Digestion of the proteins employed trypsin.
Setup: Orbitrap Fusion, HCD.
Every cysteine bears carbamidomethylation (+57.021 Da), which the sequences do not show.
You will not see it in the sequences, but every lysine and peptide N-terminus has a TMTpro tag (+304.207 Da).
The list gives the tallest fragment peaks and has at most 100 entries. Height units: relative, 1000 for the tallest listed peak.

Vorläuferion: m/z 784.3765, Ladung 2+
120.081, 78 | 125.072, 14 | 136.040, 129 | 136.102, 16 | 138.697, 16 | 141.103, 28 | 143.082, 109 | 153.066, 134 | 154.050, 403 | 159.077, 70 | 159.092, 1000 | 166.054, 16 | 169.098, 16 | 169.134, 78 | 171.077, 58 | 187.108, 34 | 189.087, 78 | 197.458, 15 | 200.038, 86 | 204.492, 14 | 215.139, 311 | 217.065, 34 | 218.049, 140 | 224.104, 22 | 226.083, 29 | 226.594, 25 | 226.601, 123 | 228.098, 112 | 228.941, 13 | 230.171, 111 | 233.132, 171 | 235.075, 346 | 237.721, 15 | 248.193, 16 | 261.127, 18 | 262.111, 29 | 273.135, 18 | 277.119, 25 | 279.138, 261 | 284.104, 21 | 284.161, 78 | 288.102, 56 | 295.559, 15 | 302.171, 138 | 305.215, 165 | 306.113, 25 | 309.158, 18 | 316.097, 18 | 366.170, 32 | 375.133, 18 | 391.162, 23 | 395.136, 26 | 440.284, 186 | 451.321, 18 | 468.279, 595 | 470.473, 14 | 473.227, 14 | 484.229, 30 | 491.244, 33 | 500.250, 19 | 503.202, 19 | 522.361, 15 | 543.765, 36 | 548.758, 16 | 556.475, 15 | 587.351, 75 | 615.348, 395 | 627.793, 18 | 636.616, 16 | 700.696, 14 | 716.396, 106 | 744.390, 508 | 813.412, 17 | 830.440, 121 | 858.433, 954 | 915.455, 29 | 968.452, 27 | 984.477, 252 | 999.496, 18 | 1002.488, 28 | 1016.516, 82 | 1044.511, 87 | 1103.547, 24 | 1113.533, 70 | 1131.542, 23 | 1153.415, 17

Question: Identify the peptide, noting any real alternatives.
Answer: YFENWSASM[Oxidation]I (0.99)

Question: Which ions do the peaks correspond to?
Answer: 279.138: y2, 366.170: y3, 468.279: b1, 615.348: b2, 744.390: b3, 858.433: b4, 1044.511: b5, 1131.542: b6, 215.139: y2-CH4SO, 261.127: y2-H2O, 302.171: y3-CH4SO, 1113.533: b6-H2O, 440.284: a1, 587.351: a2, 716.396: a3, 830.440: a4, 1016.516: a5, 1103.547: a6, 159.077: internal SA, 217.065: internal SM[Oxidation]-H2O, 235.075: internal SM[Oxidation], 277.119: internal FE, 288.102: internal ASM[Oxidation]-H2O, 306.113: internal ASM[Oxidation], 391.162: internal FEN, 120.081: immonium F, 159.092: immonium W, 305.215: intact tag

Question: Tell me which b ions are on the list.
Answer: b1, b2, b3, b4, b5 and b6.

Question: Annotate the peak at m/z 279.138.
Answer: The ion observed at m/z 279.138 is y2. It represents the last 2 residues (MI), charge 1+.

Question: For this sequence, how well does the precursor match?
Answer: That is an error of +2.2 ppm, since the calculated m/z is 784.3747.

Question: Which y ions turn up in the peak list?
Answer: y2 and y3.